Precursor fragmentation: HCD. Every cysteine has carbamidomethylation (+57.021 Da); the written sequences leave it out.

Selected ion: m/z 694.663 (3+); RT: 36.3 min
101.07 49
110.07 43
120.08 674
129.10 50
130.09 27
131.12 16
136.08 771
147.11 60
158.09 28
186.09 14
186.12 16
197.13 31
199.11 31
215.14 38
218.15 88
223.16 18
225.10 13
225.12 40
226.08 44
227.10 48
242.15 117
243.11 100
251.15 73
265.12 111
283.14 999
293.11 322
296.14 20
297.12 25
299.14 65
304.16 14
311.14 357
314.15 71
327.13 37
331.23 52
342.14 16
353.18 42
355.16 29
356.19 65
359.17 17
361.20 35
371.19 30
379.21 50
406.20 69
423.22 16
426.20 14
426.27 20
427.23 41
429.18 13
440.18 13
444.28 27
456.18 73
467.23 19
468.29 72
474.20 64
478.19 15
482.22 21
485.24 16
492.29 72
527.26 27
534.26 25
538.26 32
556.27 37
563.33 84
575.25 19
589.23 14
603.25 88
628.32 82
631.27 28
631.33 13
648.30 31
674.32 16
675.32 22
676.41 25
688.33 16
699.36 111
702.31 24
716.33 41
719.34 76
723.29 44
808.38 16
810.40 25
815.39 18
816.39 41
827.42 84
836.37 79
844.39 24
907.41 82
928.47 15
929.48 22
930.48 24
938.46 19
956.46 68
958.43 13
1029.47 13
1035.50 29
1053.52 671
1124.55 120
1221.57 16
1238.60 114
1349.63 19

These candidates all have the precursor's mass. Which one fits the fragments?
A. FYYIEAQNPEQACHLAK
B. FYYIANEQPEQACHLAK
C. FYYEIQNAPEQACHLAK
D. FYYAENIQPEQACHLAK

Option: C; peptide: FYYEIQNAPEQACHLAK. In terms of matched b and y ions, the counts are 15 for A, 13 for B, 19 for C and 13 for D.

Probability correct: 99%
Explained peaks:
- 101.07: immonium Q
- 110.07: immonium H
- 120.08: immonium F
- 129.10: y1-H2O
- 130.09: y1-NH3
- 136.08: immonium Y
- 147.11: y1
- 158.09: internal-NA-CO
- 186.09: internal-NA
- 199.11: internal-PE-CO
- 218.15: y2
- 223.16: internal-HL-CO
- 227.10: internal-PE
- 242.15: internal-IQ
- 243.11: internal-QN
- 251.15: internal-HL
- 265.12: internal-YE-CO
- 283.14: a2
- 293.11: internal-YE
- 299.14: internal-YY-CO
- 311.14: b2
- 314.15: internal-QNA
- 327.13: internal-YY
- 331.23: y3
- 353.18: internal-EIQ-H2O
- 355.16: internal-PEQ
- 356.19: internal-IQN
- 371.19: internal-EIQ
- 406.20: internal-YEI
- 426.20: internal-APEQ
- 427.23: internal-IQNA
- 456.18: internal-YYE
- 468.29: y4
- 474.20: b3
- 482.22: internal-ACHL
- 485.24: internal-EIQN
- 527.26: y9++
- 534.26: internal-YEIQ
- 575.25: a4
- 603.25: b4
- 628.32: y5
- 675.32: y12-NH3++
- 688.33: a5
- 699.36: y6
- 716.33: b5
- 723.29: internal-PEQACH
- 810.40: y7-NH3
- 816.39: a6
- 827.42: y7
- 844.39: b6
- 938.46: y8-H2O
- 956.46: y8
- 958.43: b7
- 1029.47: b8
- 1035.50: y9-H2O
- 1053.52: y9
- 1124.55: y10
- 1221.57: y11-NH3
- 1238.60: y11
- 1349.63: y12-NH3